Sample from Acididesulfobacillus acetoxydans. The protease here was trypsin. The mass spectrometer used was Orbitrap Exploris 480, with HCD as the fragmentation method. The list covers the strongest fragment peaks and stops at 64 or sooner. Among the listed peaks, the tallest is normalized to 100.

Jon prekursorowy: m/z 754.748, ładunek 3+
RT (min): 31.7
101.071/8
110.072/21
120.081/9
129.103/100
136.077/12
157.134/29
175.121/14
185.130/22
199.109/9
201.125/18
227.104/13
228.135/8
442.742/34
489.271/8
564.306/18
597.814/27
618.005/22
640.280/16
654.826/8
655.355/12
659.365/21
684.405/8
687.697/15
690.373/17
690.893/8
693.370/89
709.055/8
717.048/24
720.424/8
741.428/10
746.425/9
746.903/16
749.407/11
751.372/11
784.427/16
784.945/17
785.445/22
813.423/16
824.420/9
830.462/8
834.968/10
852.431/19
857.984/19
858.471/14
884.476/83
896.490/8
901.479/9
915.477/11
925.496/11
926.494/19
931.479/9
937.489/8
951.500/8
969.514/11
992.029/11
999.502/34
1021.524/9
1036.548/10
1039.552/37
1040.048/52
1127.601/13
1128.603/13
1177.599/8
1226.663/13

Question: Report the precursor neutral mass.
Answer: Take the m/z, subtract 1.00728, multiply what remains by 3, and you get 2261.222 Da.

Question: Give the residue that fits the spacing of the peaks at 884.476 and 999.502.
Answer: The interval measures 115.026 and matches aspartate (D), residue mass 115.027.

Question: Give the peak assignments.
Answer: 175.12 y1 +R; 659.37 y5; 884.48 y7 +PQ; 442.74 y7^2; 999.50 y8 +D; 1127.60 y9 +K; 564.31 y9^2; 1226.66 y10 +V; 784.43 y13^2 +ELV; 857.98 y14^2 +F; 926.49 y15^2 +H; 1039.55 y17^2 +PE; 693.37 y17^3; 717.05 y18^3 +A; 185.13 b2 +IA; 937.49 b8; 1036.55 b9 +V; 157.13 a2; 489.27 int. FELV; 640.28 int. PEHFE; 101.07 imm(Q); 110.07 imm(H); 120.08 imm(F); 1040.05 y17^2+i; 1128.60 y9+i

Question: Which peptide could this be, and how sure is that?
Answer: IAPEHFELVVKDPQQWLGR
P(correct): 99%